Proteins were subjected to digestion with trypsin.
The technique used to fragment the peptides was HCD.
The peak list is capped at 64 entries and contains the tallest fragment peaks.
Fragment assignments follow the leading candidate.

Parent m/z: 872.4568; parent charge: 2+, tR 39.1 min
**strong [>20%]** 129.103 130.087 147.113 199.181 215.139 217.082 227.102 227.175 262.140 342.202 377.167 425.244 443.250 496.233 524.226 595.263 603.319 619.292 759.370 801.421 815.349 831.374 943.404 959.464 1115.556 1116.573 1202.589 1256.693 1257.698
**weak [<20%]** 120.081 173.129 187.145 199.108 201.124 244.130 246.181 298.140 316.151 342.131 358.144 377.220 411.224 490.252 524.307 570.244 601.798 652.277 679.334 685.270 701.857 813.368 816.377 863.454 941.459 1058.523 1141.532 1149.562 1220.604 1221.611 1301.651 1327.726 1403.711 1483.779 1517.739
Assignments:
- y_1-H2O, 129.103
- y_1-NH3, 130.087
- y_1, 147.113
- internal TV-CO, 173.129
- a_2, 199.181
- internal TV, 201.124
- internal DT, 217.082
- b_2, 227.175
- y_2-H2O, 244.130
- y_2, 262.140
- internal DTV-H2O, 298.140
- internal DTV, 316.151
- internal PDE, 342.131
- b_3, 342.202
- y_3, 377.167
- b_4-H2O, 425.244
- b_4, 443.250
- y_4, 490.252
- b_5-H2O, 524.307
- internal PDELD, 570.244
- y_11++, 601.798
- y_5, 619.292
- internal PDELDD, 685.270
- y_13++, 701.857
- y_14++, 759.370
- y_7-H2O, 813.368
- y_7, 831.374
- prec-H2O++, 863.454
- y_8-H2O, 941.459
- y_8, 959.464
- y_10, 1115.556
- y_11, 1202.589
- y_12, 1301.651
- y_14, 1517.739
Likeliest peptide: LLDTVSGVKPDELDDK
Probability correct: 99%
Modified residues: none
Calculated monoisotopic mass: 1742.8938 Da
Share of listed intensity explained: 60%
Backbone bonds with an ion: 12 of 15
Residues whose order the peaks leave open: G7-V8, P10-D11